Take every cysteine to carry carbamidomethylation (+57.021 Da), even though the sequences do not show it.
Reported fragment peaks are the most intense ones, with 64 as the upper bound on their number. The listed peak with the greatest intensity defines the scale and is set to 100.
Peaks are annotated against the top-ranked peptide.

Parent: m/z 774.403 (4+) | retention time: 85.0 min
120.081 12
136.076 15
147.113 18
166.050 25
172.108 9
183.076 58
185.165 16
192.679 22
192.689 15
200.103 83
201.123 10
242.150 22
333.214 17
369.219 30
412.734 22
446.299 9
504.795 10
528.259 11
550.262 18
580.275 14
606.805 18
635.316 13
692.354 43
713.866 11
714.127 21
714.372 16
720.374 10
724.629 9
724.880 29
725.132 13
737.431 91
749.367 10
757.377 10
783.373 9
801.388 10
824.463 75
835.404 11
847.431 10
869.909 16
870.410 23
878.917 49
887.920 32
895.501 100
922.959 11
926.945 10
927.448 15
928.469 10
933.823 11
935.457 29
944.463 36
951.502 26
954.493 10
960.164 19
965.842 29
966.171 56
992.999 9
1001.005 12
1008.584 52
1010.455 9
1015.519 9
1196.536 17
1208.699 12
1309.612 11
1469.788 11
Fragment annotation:
- 895.501: y9
- 737.431: y7
- 200.103: b2
- 824.463: y8
- 183.076: b2-17
- 966.171: y29^3 iso1
- 1008.584: y10
- 369.219: y7^2
- 965.842: y29^3
- 724.880: y29^4 iso1
- 412.734: y8^2
- 147.113: y1
- 333.214: y3
- 725.132: y29^4 iso2
- 1208.699: y12
- 1469.788: y15
- 504.795: y10^2
- 201.123: internal SL
- 724.629: y29^4
- 446.299: y4
- 172.108: a2
Rank 1: AQPPEAGPQ[Deamidated]GLHDLGRSSSSLLASPGHISVK
How sure: medium, 80%
Competing matches: AQPPEAGPQGLHDLGRSSSSLLASPGHISVK at M+1 [very low, 10%]
The 1 Da shift has two readings: isotope or deamidation.
Observed mass: 3093.583 Da

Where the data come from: Sample origin: Homo sapiens. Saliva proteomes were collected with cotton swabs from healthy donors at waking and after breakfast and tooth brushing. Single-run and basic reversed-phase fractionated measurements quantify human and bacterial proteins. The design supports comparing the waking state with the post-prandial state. The sample: material: saliva; clinical group: healthy; fraction: 8. Cleavage enzyme: trypsin. Fragmentation was carried out by HCD.